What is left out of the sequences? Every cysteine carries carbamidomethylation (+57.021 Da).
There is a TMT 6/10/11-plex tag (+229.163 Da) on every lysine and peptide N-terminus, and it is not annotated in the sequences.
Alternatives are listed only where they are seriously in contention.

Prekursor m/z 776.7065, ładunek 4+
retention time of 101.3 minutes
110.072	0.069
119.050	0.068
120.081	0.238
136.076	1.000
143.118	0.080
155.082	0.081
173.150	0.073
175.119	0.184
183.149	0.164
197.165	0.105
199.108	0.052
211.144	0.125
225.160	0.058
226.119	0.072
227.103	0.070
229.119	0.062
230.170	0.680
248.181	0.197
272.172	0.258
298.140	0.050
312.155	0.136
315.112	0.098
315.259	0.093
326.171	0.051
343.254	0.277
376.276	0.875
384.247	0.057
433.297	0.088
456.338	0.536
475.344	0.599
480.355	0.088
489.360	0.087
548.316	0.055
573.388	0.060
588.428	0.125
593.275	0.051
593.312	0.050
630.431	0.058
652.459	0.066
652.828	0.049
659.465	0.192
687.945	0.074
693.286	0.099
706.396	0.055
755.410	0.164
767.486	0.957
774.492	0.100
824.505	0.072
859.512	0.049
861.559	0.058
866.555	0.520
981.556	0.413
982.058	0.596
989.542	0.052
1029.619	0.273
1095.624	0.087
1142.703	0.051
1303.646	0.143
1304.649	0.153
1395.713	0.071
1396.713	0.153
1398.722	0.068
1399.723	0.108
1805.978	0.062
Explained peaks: [(136.08, "imm(Y)"), (155.08, "PG internal"), (183.15, "LP-CO internal"), (199.11, "PE-CO internal"), (211.14, "LP internal"), (227.10, "PE internal"), (229.12, "ID internal"), (230.17, "cleaved tag"), (298.14, "PEA internal"), (312.16, "PVD internal"), (315.11, "PGC internal"), (315.26, "a1"), (343.25, "b1"), (376.28, "y1"), (456.34, "b2"), (475.34, "y2"), (588.43, "y3"), (652.46, "b4"), (659.47, "y4"), (767.49, "b5"), (774.49, "y5"), (824.51, "y13++"), (866.56, "b6"), (981.56, "y16++"), (982.06, "y16++ isotope"), (1029.62, "b7"), (1142.70, "b8")]
Putative peptide: LLPVDVYIPGCPPRPEAIIDAIVK
Estimated probability: 99%
Alternative assignments: none in contention
PTMs: only the fixed ones | Elemental formula: C139[13C]8H241N31[15N]2O37S | Calculated monoisotopic mass: 3102.7921 Da | Error: +1.5 ppm | Backbone bonds with an ion: 13 of 23 | Species: Synechococcus elongatus | Measured neutral mass: 3102.797 Da | Order not fixed by the main ion series: P3-V4, P9-C11, P12-I19

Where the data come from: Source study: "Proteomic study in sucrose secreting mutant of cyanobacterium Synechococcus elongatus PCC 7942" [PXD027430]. The sample was obtained from Synechococcus elongatus PCC 7942 = FACHB-805. The sample: strain: PCC 7942. The protease here was trypsin. Mass spectrometer used: Q Exactive HF.